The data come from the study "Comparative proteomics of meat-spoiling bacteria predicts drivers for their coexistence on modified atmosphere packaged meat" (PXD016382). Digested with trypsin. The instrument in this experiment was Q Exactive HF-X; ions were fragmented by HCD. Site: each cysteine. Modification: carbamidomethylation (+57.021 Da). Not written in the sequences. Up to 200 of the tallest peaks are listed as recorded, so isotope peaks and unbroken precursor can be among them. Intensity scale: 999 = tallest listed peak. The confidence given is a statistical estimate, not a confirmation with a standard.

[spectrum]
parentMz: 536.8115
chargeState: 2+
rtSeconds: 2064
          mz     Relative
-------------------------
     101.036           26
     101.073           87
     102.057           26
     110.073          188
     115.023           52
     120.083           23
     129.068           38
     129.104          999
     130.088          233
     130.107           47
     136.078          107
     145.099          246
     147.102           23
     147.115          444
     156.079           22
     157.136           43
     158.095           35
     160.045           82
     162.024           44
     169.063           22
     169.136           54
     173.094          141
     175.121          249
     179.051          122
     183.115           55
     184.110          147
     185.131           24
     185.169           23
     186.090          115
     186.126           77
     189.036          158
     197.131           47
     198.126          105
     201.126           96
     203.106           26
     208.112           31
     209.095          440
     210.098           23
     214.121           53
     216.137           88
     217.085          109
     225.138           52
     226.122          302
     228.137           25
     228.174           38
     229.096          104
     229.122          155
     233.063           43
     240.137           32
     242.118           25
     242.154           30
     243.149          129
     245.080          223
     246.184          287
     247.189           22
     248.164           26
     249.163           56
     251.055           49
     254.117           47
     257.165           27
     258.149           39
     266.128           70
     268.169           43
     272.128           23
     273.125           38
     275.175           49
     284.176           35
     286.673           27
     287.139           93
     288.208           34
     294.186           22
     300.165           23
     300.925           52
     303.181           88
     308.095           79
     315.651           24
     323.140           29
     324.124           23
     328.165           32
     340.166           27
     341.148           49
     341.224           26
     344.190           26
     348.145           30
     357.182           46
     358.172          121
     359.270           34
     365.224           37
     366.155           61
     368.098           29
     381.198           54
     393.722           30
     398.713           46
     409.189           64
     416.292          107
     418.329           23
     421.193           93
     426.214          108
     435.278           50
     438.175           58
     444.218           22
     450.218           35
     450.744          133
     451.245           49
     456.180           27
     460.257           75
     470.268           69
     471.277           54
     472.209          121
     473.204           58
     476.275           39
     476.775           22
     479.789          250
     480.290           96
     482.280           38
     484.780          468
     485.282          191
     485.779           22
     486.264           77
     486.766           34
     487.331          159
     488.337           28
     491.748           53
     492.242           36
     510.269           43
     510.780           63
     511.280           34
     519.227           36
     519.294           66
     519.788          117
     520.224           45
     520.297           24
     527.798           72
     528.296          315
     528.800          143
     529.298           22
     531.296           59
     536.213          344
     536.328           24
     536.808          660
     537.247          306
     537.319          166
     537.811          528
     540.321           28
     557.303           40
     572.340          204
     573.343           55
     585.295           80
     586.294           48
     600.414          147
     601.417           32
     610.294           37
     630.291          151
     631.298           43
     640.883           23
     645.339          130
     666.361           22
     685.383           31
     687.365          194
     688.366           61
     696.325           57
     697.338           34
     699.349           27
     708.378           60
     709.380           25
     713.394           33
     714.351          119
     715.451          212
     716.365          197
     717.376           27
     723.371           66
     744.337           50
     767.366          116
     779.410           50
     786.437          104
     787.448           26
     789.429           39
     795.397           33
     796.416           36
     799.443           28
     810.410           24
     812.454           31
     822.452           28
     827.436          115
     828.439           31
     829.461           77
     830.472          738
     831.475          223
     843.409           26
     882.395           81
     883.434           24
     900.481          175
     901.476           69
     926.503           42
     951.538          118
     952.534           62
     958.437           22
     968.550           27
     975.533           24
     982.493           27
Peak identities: 147.115 (y1) | 246.184 (y2) | 359.270 (y3) | 416.292 (y4) | 487.331 (y5) | 600.414 (y6) | 715.451 (y7) | 830.472 (y8) | 479.789 (y9 2+) | 243.149 (b2) | 473.204 (b4) | 714.351 (b7) | 827.436 (b8) | 926.503 (b9) | 129.104 (y1-H2O) | 130.088 (y1-NH3) | 228.174 (y2-H2O) | 812.454 (y8-H2O) | 225.138 (b2-H2O) | 226.122 (b2-NH3) | 340.166 (b3-H2O) | 341.148 (b3-NH3) | 456.180 (b4-NH3) | 810.410 (b8-NH3) | 799.443 (a8) | 528.296 (precursor-NH3 2+) | 536.808 (precursor 2+) | 242.154 (internal-IAG) | 341.224 (internal-AGIV) | 357.182 (internal-DIAG) | 130.107 (y1-H2O 13C) | 247.189 (y2 13C) | 480.290 (y9 2+ 13C) | 488.337 (y5 13C) | 528.800 (precursor-NH3 2+ 13C) | 529.298 (precursor-NH3 2+ 13C2) | 601.417 (y6 13C) | 828.439 (b8 13C) | 831.475 (y8 13C)
Putative peptide: NKDDIAGIVK (confident)
Calculated mass: 1071.5924 Da
Error: +14.9 ppm
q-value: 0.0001
Measured neutral mass: 1071.608 Da
Stretches of unproven order: none
Probable co-eluting peptide: TANVDHFIR/2 at m/z 536.79, with 173.094 (b2) | 175.121 (y1) | 287.139 (b3) | 288.208 (y2) | 435.278 (y3) | 572.340 (y4) | 687.365 (y5) | 786.437 (y6) | 900.481 (y7)